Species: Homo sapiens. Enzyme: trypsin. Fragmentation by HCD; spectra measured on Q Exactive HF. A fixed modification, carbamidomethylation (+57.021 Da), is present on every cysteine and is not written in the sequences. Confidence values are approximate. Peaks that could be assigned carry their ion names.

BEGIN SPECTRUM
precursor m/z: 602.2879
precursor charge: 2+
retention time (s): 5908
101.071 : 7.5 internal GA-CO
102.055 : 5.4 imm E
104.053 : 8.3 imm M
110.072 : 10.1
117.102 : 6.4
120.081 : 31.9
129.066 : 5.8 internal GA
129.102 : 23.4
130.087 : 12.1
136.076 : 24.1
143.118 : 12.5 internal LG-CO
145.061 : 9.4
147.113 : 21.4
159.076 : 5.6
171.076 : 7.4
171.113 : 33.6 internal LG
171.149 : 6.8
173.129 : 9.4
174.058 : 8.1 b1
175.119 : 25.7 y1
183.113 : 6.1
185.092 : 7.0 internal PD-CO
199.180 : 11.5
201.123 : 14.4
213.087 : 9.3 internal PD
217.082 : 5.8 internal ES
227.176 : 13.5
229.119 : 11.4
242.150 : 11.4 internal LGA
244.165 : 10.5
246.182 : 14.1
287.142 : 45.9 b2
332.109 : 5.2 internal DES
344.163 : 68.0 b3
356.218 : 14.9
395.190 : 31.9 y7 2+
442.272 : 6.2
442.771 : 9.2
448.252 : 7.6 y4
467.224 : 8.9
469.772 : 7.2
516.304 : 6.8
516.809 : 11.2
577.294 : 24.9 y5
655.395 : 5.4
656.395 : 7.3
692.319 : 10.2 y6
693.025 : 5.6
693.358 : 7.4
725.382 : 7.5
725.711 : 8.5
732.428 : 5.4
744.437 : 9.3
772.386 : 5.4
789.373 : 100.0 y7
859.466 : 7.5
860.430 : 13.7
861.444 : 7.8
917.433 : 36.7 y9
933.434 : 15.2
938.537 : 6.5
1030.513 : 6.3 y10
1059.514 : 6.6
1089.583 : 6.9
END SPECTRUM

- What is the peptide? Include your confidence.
  [+42.0106]-MLGAPDESSVR, confident